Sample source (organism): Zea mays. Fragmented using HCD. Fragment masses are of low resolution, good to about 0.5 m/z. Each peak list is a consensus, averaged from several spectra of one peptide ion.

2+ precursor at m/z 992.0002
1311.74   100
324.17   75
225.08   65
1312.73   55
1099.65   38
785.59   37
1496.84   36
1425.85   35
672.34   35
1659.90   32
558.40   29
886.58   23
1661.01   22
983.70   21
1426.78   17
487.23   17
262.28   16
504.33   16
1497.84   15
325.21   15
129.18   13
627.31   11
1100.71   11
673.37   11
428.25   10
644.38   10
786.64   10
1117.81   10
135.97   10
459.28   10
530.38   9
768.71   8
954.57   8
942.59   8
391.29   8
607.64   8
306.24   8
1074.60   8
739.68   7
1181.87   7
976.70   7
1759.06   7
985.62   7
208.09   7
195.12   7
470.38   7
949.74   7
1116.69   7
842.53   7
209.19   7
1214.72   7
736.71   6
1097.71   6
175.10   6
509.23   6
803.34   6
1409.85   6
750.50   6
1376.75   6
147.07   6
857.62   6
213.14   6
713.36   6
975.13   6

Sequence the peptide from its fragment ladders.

The 2+ precursor at m/z 992.0002 corresponds to a neutral mass of 1981.986 Da.

The y ions, taken from the C-terminus, build up from water plus a proton (19.018):
y1 175.10: +156.08 = R
y2 262.28: +87.18 = S
y3 391.29: +129.01 = E
y4 504.33: +113.04 = L/I
y? 785.59: +281.26 = a stretch of undetermined residues
y? 886.58: +100.99 = T
y? 985.62: +99.04 = V
y? 1099.65: +114.03 = N
y? 1214.72: +115.07 = D
y? 1311.74: +97.02 = P
y? 1425.85: +114.11 = N
y? 1496.84: +70.99 = A
y? 1659.90: +163.06 = Y
y? 1759.06: +99.16 = V
End of the y ladder to MH+: 223.93 = possibly H + S (order not shown)

Series: b; read from: N-terminus; start: a proton (1.007):
b2 225.08: +224.07 = possibly H + S (order not shown)
b3 324.17: +99.09 = V
b4 487.23: +163.06 = Y
b5 558.40: +71.17 = A
b6 672.34: +113.94 = N
b? 1097.71: +425.37 = a stretch of undetermined residues

Combined: {224.07}VYANPDNVT{281.26}LESR. These steps give only the mass of each gap. Leu and Ile weigh the same, so both are written L.

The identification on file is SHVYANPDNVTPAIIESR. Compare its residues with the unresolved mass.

SH accounts for the 224.07 gap (calc. 224.091).
PAI accounts for the 281.26 gap (calc. 281.174).
Peptide mass: 1981.986 Da (calculated).

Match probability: 99%
Ions assigned:
1311.74: y12
324.17: b3
225.08: b2
1312.73: y12 M+1
1099.65: y10
785.59: y7
1496.84: y14
1425.85: y13
672.34: b6
1659.90: y15
558.40: b5
886.58: y8
1661.01: y15 M+1
1426.78: y13 M+1
487.23: b4
262.28: y2
504.33: y4
1497.84: y14 M+1
1100.71: y10 M+1
673.37: b6 M+1
644.38: a6
786.64: y7 M+1
135.97: Y immonium
459.28: a4
530.38: a5
391.29: y3
306.24: b3-H2O
1759.06: y16
985.62: y9
208.09: b2-NH3
1214.72: y11
1097.71: b10
175.10: y1
713.36: y13 2+